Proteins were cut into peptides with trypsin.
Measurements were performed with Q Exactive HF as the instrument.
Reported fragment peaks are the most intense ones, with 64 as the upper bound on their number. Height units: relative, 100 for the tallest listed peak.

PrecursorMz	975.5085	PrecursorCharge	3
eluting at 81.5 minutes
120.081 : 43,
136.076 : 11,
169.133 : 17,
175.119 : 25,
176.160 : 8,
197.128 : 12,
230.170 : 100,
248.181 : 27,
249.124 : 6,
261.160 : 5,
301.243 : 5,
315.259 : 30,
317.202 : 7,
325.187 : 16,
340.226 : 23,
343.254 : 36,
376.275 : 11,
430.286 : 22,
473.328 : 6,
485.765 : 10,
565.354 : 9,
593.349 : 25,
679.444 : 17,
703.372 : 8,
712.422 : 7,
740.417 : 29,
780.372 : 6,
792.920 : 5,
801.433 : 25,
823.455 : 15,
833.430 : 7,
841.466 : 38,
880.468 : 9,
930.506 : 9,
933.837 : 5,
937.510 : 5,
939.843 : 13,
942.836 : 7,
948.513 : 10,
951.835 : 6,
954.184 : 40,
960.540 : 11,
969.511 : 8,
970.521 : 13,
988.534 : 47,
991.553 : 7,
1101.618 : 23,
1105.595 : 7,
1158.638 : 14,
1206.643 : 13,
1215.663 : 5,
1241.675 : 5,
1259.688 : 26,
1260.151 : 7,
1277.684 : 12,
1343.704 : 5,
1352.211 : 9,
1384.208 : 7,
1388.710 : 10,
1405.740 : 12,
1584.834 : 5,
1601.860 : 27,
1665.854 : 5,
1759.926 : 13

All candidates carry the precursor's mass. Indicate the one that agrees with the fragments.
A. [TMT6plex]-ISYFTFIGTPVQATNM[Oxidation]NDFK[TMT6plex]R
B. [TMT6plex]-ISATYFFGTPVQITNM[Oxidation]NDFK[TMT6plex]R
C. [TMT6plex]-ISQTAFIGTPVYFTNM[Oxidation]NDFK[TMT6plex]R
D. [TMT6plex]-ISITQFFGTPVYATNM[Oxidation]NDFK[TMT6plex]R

A, namely [TMT6plex]-ISYFTFIGTPVQATNM[Oxidation]NDFK[TMT6plex]R. b and y ions matched to peaks: 14 for A, 5 for B, 5 for C and 5 for D.

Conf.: 0.99
Fragment ions:
m/z 230.170: whole tag
m/z 988.534: b6
m/z 120.081: immonium F
m/z 954.184: precursor-CH4SO^3+
m/z 841.466: b5
m/z 343.254: b1
m/z 315.259: a1
m/z 740.417: b4
m/z 1601.860: y12-CH4SO
m/z 1259.688: b9
m/z 801.433: y12-CH4SO^2+
m/z 175.119: y1
m/z 593.349: b3
m/z 340.226: y3^2+
m/z 1101.618: b7
m/z 430.286: b2
m/z 169.133: int PV-CO
m/z 679.444: y3
m/z 325.187: int PVQ
m/z 823.455: b5-H2O
m/z 1158.638: b8
m/z 1759.926: y14-CH4SO
m/z 970.521: b6-H2O
m/z 1206.643: y8-CH4SO
m/z 1405.740: y10-CH4SO
m/z 1277.684: y9-CH4SO
m/z 197.128: int PV
m/z 136.076: immonium Y
m/z 960.540: a6
m/z 565.354: a3
m/z 969.511: precursor-H2O^3+
m/z 833.430: y12^2+
m/z 1105.595: y7-CH4SO
m/z 991.553: y6-CH4SO
m/z 712.422: a4
m/z 249.124: int FT
m/z 1665.854: y12
m/z 261.160: int FI
m/z 1241.675: b9-H2O